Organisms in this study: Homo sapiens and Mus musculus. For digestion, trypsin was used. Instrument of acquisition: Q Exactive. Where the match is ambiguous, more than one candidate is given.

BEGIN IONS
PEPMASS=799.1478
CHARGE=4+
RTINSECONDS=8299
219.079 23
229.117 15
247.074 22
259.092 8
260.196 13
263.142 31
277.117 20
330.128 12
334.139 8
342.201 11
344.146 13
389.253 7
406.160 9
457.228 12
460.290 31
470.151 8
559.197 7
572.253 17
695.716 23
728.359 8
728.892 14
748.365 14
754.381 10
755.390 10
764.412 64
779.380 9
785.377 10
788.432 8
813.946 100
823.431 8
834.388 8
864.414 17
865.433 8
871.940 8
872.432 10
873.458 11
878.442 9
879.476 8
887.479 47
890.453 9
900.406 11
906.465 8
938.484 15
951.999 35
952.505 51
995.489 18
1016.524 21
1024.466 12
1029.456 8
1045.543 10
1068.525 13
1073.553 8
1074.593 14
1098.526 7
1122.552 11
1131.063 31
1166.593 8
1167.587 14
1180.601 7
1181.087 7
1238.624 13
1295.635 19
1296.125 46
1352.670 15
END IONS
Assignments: y2 +MI = 263.142; y7 = 834.388; b3 +KFL = 389.253; b4 +A = 460.290; b14^2 = 728.892; b15^2 +A = 764.412; b16^2 +V = 813.946; b17^2 +F = 887.479; b18^2 +E = 951.999; b19^2 +E = 1016.524; b21^2 +GG = 1073.553; b22^2 +D = 1131.063; b22^3 = 754.381; b23^2 +V = 1180.601; b25^2 +DD = 1295.635; b22-NH3^2 = 1122.552; DM-CO internal = 219.079; DL internal = 229.117; DM internal = 247.074; EE internal = 259.092; FE internal = 277.117; DVD internal = 330.128; DLL internal = 342.201; DDL internal = 344.146; FEE internal = 406.160; DDLL internal = 457.228; b18^2+i = 952.505
What it could be: {"KFLAPKDKPSGDTAAVFEEGGDVDDLLDMI": "90%"}
Modified residues: none
Molecular formula: C141H221N33O49S
Monoisotopic mass: 3192.5537 Da
Bond coverage: 13 of 29
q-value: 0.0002
Protein's organism: Homo sapiens
Residues the ladder does not order: K1-L3, P5-A14, L26-D28, M29-I30